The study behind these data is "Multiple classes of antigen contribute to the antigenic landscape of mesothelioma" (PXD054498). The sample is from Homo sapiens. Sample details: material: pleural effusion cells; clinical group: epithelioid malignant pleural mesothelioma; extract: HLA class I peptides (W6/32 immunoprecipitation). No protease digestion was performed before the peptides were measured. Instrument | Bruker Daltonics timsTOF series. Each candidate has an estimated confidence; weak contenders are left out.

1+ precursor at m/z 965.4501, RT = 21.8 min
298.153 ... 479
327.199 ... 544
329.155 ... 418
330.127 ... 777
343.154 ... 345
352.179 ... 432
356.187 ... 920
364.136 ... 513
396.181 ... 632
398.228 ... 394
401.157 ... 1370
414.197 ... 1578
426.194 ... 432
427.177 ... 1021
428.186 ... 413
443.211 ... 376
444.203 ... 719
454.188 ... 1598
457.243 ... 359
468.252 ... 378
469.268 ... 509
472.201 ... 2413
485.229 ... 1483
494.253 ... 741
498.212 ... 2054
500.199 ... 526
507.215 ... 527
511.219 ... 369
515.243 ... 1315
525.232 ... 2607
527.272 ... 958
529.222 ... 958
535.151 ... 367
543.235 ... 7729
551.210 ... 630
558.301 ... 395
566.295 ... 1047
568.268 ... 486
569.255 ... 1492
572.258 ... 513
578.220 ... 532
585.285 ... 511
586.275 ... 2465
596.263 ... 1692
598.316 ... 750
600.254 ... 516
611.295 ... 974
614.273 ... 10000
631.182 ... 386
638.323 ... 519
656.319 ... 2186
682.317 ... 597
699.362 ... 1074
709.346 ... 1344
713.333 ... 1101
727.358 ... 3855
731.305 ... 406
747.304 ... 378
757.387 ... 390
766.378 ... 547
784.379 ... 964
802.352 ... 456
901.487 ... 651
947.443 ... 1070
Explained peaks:
- y3 +IGY, 352.18
- y5 +AA, 494.25
- b3 +EEA, 330.13
- b4 +A, 401.16
- b5 +A, 472.20
- b6 +A, 543.24
- b7 +A, 614.27
- b8 +I, 727.36
- b9 +G, 784.38
- b5-H2O, 454.19
- b6-H2O, 525.23
- b7-H2O, 596.26
- b8-H2O, 709.35
- b9-H2O, 766.38
- a5, 444.20
- a6, 515.24
- a7, 586.28
- a8, 699.36
- precursor-H2O, 947.44
- int. AAAI, 327.20
- int. EAAA, 343.15
Best candidate: EEAAAAAIGY
ID confidence: 0.99
Mods: none | Formula: C42H64N10O16 | Monoisotopic mass: 964.4502 Da | Explained intensity: 59% | Cleavages seen: 7 of 9 | Protein's organism: Homo sapiens | Measured neutral mass: 964.443 Da